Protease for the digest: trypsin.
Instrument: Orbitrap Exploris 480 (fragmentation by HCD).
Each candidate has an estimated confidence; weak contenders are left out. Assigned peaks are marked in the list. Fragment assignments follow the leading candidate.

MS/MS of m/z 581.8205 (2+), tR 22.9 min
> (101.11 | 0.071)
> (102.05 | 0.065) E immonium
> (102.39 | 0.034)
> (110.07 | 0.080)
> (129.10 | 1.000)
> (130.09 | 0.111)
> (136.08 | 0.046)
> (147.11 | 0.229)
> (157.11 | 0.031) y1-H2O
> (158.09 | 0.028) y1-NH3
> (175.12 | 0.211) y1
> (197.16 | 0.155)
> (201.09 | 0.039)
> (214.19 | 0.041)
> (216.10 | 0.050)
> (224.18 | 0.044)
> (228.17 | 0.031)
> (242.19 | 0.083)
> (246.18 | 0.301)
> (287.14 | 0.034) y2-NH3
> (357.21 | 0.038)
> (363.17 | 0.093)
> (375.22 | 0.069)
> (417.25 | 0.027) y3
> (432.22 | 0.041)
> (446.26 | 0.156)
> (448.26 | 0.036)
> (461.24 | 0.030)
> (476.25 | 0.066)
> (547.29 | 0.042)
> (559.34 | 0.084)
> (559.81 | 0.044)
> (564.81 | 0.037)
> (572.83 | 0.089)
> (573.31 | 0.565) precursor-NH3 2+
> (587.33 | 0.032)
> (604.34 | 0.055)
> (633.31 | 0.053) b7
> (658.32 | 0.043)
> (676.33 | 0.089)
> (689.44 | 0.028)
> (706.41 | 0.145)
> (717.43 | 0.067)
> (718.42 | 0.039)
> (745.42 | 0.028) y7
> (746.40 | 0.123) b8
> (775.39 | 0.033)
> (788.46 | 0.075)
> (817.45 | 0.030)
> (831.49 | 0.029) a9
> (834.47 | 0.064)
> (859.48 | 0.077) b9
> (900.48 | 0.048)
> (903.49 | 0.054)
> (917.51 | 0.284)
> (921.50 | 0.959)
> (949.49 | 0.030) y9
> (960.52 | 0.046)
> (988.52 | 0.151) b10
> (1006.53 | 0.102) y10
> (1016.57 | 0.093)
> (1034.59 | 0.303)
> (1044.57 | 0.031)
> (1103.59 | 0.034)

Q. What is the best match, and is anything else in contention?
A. RGGFGTGLLER
Estimated confidence: almost certain
Competing matches: n/a
Another precursor seems to contribute: KISQFIAEVK/2 at m/z 581.85, with y1 147.11, b2 242.19, y2 246.18, y3 375.22, y4 446.26, y5 559.34, b5 604.34, y6 706.41, b6 717.43, b7 788.46, y7 834.47, b8 917.51, y8 921.50, b9 1016.57, y9 1034.59